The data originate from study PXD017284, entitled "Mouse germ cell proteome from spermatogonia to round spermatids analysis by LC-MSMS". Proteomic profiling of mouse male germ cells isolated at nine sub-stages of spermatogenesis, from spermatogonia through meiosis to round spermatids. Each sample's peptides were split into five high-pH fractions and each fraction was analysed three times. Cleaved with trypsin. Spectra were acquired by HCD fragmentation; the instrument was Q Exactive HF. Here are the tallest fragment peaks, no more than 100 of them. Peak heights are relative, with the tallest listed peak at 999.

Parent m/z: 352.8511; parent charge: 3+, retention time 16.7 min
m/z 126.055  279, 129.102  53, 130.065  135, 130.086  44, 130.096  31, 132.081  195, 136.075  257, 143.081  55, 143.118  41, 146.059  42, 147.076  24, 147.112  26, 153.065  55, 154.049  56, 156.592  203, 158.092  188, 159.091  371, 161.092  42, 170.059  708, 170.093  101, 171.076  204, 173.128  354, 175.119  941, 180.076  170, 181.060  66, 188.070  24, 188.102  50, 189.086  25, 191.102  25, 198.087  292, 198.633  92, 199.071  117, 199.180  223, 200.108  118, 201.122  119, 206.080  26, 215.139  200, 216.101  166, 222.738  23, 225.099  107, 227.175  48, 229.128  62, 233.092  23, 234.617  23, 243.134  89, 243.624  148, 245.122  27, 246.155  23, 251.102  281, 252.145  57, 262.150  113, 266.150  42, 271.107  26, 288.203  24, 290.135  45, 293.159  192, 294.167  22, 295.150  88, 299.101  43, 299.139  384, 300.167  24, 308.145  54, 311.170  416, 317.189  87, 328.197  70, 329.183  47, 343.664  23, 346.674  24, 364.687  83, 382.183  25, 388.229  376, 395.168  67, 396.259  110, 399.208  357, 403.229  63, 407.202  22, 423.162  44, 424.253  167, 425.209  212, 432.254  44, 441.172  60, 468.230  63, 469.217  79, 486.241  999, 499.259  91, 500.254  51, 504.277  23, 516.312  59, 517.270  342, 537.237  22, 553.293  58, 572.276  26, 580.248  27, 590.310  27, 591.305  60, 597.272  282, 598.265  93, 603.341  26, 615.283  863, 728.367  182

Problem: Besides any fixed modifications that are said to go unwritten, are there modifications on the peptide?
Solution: Modifications to report: none.

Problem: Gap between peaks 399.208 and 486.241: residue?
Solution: Observed 87.033, residue mass 87.032, matched to serine (S).

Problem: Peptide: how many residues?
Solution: Its length is 9 residues.

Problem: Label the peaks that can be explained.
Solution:
ion	m/z
y(2)²⁺	156.592
y(1)-NH3	158.092
int(SL-CO)	173.128
y(1)	175.119
a(2)	188.102
y(3)-H2O²⁺	191.102
b(2)-H2O	198.087
b(2)-NH3	199.071
int(LI-CO)	199.180
y(3)²⁺	200.108
int(SL)	201.122
int(IE-CO)	215.139
int(SH)	225.099
int(LI)	227.175
y(4)-H2O²⁺	234.617
int(IE)	243.134
y(4)²⁺	243.624
y(2)-H2O	294.167
y(2)-NH3	295.150
y(5)-H2O²⁺	299.139
y(5)²⁺	308.145
b(3)-H2O	311.170
b(3)	329.183
y(6)²⁺	364.687
y(3)-NH3	382.183
y(3)	399.208
b(4)-H2O	424.253
int(ESSH)	441.172
y(4)-H2O	468.230
y(4)-NH3	469.217
y(4)	486.241
b(5)-H2O	553.293
y(5)-H2O	597.272
y(5)	615.283
y(6)	728.367

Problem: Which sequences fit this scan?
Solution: QSLIESSHR
ID confidence: very strong

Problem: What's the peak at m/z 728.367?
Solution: That peak, m/z 728.367, is y(6): the last 6 residues (IESSHR), charge 1+.

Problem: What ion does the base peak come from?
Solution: Ion: y(4). m/z: 486.241. Corresponds to the last 4 residues (SSHR), charge 1+.